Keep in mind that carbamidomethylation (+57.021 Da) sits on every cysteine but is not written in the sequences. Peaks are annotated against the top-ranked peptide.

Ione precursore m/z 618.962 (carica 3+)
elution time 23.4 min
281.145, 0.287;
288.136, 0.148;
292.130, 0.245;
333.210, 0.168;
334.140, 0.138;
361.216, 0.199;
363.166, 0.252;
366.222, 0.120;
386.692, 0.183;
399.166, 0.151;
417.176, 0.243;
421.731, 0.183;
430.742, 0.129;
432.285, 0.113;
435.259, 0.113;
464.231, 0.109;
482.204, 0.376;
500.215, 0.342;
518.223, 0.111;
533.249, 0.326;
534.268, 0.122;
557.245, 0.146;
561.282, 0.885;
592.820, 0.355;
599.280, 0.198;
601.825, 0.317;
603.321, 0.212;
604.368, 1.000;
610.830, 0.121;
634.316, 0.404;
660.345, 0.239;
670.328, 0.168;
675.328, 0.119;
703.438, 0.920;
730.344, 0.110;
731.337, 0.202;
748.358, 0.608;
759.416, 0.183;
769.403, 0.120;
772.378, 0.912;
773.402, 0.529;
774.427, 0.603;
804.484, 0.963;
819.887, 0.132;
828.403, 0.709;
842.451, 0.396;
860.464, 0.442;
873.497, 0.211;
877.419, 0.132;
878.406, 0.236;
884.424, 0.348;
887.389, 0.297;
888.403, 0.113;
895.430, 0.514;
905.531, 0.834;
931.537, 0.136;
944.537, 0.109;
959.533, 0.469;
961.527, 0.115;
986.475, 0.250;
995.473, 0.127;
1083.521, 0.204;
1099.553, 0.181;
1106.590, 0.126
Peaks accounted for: 281.145 y(5) 2+; 363.166 int(NTF); 386.692 y(7) 2+; 464.231 y(4); 561.282 y(5); 675.328 y(6); 772.378 y(7); 819.887 y(15)-NH3 2+; 828.403 y(15) 2+; 986.475 y(9); 1083.521 b(10); 1099.553 y(10)
Candidate: AQGNTFHLVDPNPMSAR
Est. probability: 90%
Modified residues: none
Formula: C79H123N25O25S
Intensity explained: 22%
Bond coverage: 7 of 16
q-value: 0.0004
Source protein: Thioester reductase (TE) domain-containing protein (MXAN_3020, Q1D7Z4)
Residues: 253-269
Protein's organism: Myxococcus xanthus
Stretches of unproven order: A1-Q2, G3-H7, V9-D10, M14-R17

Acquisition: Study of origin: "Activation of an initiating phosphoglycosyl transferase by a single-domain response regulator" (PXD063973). Organism of origin: Myxococcus xanthus DK 1622. Conditions of this sample: strain: DK1622 background; material: cells. Digestion: trypsin. The measurements used Orbitrap Exploris 480 as the mass spectrometer and HCD for fragmentation.